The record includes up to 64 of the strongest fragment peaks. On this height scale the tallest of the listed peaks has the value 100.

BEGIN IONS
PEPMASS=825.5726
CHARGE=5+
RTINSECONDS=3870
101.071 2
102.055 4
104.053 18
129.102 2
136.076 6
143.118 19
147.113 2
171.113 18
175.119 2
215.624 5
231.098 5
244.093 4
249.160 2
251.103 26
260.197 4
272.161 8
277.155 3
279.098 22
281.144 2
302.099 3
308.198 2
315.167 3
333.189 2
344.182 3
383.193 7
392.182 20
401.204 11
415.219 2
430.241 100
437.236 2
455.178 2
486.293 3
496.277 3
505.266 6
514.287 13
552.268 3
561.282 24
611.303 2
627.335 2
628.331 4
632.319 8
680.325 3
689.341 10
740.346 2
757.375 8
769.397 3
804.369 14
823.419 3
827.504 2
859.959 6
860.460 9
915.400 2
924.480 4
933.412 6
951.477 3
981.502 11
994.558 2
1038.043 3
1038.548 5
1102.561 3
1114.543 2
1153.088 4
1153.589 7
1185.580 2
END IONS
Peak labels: 175.12 y1; 333.19 y3; 430.24 y4; 215.62 y4 2+; 561.28 y5; 281.14 y5 2+; 632.32 y6; 689.34 y7; 804.37 y8; 933.41 y9; 279.10 b2; 392.18 b3; 505.27 b4; 915.40 y9-H2O; 251.10 a2; 244.09 DGA internal; 249.16 YL-CO internal; 277.16 YL internal; 302.10 EDG internal; 308.20 PPL internal; 552.27 PPLED internal; 102.06 imm. E; 104.05 imm. M; 136.08 imm. Y
Sequence: DYLLC[Carbamidomethyl]DYNRDGDSYRSPWSNKYDPPLEDGAMPSAR (prob. 90%)
Chemical formula: C178H259N49O61S2
Monoisotopic mass: 4122.8112 Da
Precursor error: +3.7 ppm
Share of listed intensity explained: 60%
Protein match: F-actin-capping protein subunit beta (CAPZB, P47756)
Position in protein: 58-92
Species: Homo sapiens
Neutral mass: 4122.827 Da

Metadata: The sample derives from Homo sapiens. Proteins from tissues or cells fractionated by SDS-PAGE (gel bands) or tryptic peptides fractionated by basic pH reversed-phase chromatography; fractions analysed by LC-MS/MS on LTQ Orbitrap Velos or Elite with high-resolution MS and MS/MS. Sample conditions: clinical group: histologically normal; time: adult; material: CD8+ T cells; extract: basic reversed-phase peptide fractionation; method: basic reversed-phase fractionation, LTQ Orbitrap Velos; fraction: 20. The enzyme used for digestion was trypsin. Fragmentation was done with HCD.